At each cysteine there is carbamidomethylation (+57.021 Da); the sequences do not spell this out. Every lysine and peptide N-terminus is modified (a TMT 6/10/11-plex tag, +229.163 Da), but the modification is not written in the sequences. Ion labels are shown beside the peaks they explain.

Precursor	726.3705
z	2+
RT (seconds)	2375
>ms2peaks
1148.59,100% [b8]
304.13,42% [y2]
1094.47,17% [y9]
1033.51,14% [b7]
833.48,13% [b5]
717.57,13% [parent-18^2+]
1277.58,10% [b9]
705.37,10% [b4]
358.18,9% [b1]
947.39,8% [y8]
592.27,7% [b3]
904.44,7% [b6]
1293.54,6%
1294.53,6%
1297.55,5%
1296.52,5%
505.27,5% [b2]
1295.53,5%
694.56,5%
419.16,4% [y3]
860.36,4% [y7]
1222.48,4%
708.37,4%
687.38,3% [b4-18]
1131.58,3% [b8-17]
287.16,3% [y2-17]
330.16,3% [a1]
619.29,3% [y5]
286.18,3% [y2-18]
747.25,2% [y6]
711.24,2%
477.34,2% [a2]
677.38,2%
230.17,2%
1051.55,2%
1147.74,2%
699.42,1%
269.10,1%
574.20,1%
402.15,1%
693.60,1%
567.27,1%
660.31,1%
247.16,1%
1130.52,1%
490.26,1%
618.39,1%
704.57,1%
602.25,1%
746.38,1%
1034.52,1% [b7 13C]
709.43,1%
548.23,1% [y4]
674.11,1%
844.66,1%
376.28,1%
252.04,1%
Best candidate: QFSIQAEDER
Certainty: firm, 99%
Other contenders: none in contention
Monoisotopic mass: 1450.7255 Da; Error: +0.6 ppm; Cleavages seen: 9 of 9; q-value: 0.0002; Organism: Homo sapiens; Stretches of unproven order: none

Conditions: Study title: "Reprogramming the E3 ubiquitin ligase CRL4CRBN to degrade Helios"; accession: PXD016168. This one is from Homo sapiens. The sample: run type: fraction series; strain: Jurkat; material: cells; health: T-cell acute lymphoblastic leukemia cell line; time: 4 hours; tmt channels: vehicle (DMSO) x3, ALV1 1 µM, ALV2 1 µM; fraction: 1. Protease: trypsin. How were the spectra acquired? On Orbitrap Fusion Lumos, using CID. Low-resolution MS/MS; allow 0.5 m/z on fragment masses.